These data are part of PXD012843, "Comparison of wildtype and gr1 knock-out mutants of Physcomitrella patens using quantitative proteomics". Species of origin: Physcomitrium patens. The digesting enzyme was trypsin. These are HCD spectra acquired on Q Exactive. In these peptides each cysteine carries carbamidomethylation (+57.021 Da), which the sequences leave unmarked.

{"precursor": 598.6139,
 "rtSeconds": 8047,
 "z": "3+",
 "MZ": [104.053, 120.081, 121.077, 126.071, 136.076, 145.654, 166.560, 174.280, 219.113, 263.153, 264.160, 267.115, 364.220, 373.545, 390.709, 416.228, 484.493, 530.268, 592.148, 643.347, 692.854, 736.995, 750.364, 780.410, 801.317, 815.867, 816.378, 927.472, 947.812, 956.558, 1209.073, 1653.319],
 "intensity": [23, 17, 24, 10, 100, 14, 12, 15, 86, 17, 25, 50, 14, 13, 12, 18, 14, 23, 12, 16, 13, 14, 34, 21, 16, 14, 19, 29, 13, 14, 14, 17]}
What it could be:
- YMDENTIFHLNPSGR | 99%
Precursor error: -0.2 ppm
Explained intensity: 48%
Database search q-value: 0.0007
Annotation: immonium M (104.05) | immonium F (120.08) | immonium Y (136.08) | a2 (267.12) | y7++ (390.71) | y4 (416.23) | y5 (530.27) | y6 (643.35) | y12++ (692.85) | y13++ (750.36) | y7 (780.41) | y8 (927.47)